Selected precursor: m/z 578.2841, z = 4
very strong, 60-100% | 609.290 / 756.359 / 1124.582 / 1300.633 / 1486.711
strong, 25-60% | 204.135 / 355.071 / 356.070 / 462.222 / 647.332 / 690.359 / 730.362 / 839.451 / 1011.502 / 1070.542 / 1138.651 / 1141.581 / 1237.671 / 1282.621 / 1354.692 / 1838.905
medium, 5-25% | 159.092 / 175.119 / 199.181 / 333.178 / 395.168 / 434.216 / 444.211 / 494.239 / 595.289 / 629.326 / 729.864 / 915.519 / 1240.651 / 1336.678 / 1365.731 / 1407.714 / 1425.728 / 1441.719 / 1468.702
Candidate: EQHVTIPAHQVNAEFFEEGK
ID confidence: high
PTMs: none; Monoisotopic mass: 2309.1077 Da; Mass error: -0.2 ppm; Intensity explained: 41%; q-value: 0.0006; Measured neutral mass: 2309.107 Da
Peaks accounted for: 204.135 y2; 333.178 y3; 462.222 y4; 609.290 y5; 756.359 y6; 395.168 b3; 494.239 b4; 595.289 b5; 1141.581 b10; 1240.651 b11; 1354.692 b12; 1425.728 b13; 444.211 y4-H2O; 690.359 b6-H2O; 1336.678 b12-H2O; 1407.714 b13-H2O; 434.216 PAHQ internal; 647.332 PAHQVN internal

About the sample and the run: Species: Enterobacter cloacae. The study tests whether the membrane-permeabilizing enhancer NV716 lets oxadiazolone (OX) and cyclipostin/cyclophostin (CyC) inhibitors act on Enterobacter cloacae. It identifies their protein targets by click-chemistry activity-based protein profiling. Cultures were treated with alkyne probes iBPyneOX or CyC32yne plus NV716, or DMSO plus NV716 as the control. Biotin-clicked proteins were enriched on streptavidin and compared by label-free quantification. Recorded for this sample: strain: ATCC 23355; material: cell lysate; extract: streptavidin enrichment of click-labelled proteins. Digestion was done with trypsin. Instrument = Q Exactive Plus. Peaks come from MaxQuant's processed lists, in which most multiply charged fragments are given as 1+.